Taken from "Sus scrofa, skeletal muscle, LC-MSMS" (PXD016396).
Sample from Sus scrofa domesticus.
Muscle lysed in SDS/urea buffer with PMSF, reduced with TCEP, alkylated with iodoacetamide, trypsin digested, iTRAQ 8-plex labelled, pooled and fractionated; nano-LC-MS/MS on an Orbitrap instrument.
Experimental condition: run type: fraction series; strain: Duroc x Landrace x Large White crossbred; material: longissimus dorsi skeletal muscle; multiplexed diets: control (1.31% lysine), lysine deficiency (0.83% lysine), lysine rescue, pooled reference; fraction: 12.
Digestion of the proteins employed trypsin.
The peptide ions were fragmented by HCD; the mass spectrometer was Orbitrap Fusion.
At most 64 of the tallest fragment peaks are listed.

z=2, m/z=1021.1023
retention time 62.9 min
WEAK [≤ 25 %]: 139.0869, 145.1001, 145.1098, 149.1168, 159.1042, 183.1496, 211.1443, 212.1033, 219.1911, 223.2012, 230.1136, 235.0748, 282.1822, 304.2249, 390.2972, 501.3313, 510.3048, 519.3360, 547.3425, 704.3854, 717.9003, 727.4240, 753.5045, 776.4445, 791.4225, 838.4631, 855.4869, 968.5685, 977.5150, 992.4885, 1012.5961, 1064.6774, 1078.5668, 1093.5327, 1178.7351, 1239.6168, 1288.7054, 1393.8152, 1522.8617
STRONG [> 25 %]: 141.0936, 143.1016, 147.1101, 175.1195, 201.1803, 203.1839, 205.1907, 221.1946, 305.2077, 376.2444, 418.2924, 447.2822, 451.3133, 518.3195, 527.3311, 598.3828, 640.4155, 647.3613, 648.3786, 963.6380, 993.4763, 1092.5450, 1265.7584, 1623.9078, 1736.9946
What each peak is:
175.1195: y1
527.3311: y5
640.4155: y6
753.5045: y7
963.6380: y9
1064.6774: y10
1178.7351: y11
1265.7584: y12
1393.8152: y13
1522.8617: y14
1623.9078: y15
418.2924: b1
648.3786: b3
776.4445: b4
977.5150: b6
1078.5668: b7
1288.7054: b9
510.3048: y5-NH3
501.3313: b2-H2O
390.2972: a1
1012.5961: precursor-NH3 2+
282.1822: int(PLA)
Call: (+304.21)-LTEQSNTPLLLPLAAR (99%)
PTMs: an iTRAQ 8-plex tag on the N-terminus; Cleavages seen: 11 of 15; From protein: Mitogen-activated protein kinase kinase kinase 20 (MAP3K20, A0A8D1PUC0); Residues: 322-337; Species: Sus scrofa; Observed mass: 2040.190 Da